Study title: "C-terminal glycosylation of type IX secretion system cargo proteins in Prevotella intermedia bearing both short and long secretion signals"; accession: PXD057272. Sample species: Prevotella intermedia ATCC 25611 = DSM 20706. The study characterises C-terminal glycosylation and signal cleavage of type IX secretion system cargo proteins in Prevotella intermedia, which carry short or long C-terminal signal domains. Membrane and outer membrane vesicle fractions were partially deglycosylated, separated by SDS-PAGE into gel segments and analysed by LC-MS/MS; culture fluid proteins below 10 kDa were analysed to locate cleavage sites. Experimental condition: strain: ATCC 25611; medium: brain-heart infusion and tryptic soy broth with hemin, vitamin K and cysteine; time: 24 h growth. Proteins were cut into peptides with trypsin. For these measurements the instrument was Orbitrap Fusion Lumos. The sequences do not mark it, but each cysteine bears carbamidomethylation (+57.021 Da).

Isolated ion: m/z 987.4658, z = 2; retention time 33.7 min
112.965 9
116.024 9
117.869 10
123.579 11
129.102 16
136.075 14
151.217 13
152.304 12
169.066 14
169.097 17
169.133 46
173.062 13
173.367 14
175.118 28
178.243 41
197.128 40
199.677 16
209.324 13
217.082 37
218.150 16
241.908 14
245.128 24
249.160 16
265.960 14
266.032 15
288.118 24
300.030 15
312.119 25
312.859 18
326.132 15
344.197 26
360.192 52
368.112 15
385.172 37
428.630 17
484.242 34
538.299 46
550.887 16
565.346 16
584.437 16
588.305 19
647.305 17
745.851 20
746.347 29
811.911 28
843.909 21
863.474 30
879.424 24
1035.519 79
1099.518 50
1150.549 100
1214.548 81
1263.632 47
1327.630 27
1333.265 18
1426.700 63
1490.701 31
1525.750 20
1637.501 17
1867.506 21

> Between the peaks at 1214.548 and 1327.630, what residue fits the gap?
Taking the difference yields 113.082, in agreement with leucine or isoleucine (L/I), residue mass 113.084.

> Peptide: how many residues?
It contains 17 residues.

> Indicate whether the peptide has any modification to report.
The answer is yes: oxidation on M11.

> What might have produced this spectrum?
TDAPVYIDGDM(+15.99)NKYLSR 0.99

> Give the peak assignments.
* 136.075 = immonium Y
* 175.118 = y1
* 217.082 = b2
* 245.128 = y2-NH3
* 288.118 = b3
* 360.192 = internal-PVY
* 385.172 = b4
* 484.242 = b5
* 538.299 = y4
* 588.305 = internal-PVYID
* 647.305 = b6
* 745.851 = y12++
* 746.347 = y12++ iso1
* 811.911 = y14-CH4SO++
* 843.909 = y14++
* 863.474 = y7-CH4SO
* 879.424 = y15++
* 1035.519 = y9-CH4SO
* 1099.518 = y9
* 1150.549 = y10-CH4SO
* 1214.548 = y10
* 1263.632 = y11-CH4SO
* 1327.630 = y11
* 1426.700 = y12-CH4SO
* 1490.701 = y12